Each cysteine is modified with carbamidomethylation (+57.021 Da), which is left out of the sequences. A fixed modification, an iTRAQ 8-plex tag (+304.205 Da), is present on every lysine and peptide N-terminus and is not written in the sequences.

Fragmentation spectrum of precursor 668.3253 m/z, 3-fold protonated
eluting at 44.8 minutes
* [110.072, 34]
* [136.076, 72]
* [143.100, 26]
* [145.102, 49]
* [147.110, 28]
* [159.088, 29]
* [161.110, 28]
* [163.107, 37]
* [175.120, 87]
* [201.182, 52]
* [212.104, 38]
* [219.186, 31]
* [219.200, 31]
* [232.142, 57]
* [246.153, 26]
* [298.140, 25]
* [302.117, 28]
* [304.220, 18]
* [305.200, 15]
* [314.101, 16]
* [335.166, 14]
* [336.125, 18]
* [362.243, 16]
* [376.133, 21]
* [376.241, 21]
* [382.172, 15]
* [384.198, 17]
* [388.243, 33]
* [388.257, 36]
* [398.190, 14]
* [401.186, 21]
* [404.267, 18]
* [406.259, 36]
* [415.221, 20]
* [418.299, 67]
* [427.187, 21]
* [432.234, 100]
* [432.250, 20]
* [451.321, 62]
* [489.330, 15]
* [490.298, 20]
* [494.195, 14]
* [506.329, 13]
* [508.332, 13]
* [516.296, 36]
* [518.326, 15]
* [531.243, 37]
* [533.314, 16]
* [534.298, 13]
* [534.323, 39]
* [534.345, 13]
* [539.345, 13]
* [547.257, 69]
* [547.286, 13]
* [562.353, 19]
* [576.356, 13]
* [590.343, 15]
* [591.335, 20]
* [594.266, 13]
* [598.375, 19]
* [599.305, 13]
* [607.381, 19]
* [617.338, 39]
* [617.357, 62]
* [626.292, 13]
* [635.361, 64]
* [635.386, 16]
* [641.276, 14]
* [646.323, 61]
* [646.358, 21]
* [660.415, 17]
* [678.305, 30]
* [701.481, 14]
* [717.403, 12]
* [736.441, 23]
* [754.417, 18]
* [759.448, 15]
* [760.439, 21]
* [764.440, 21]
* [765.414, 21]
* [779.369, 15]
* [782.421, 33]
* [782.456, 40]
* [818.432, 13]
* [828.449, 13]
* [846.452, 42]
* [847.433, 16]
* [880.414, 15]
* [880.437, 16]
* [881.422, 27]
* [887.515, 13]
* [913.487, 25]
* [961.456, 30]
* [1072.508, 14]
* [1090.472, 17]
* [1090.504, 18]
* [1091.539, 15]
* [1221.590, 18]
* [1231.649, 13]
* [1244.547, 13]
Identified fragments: [(159.088, "W immonium"), (175.120, "y1"), (246.153, "y2"), (406.259, "b1"), (415.221, "y7-NH3^2"), (432.234, "y3"), (506.329, "a2"), (516.296, "b2-H2O"), (534.323, "b2"), (547.257, "y4"), (607.381, "a3"), (617.357, "b3-H2O"), (635.361, "b3"), (646.323, "y5"), (765.414, "b4-NH3"), (782.421, "b4"), (828.449, "y7-H2O"), (846.452, "y7"), (913.487, "b5"), (961.456, "y8"), (1072.508, "y9-H2O"), (1090.504, "y9"), (1244.547, "b8")]
Matches:
#1 TQTFMEDSLVDWAR, 99%
PTMs: only the fixed ones
Mass error: -11.6 ppm
Share of listed intensity explained: 33%
Observed mass: 2001.954 Da
Residues the ladder does not order: none

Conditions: The sample under study is from Arachis hypogaea. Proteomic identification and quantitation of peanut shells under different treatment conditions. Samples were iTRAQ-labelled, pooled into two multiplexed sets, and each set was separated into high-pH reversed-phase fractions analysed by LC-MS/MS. Proteolysis was carried out with trypsin. Instrument: TripleTOF 5600.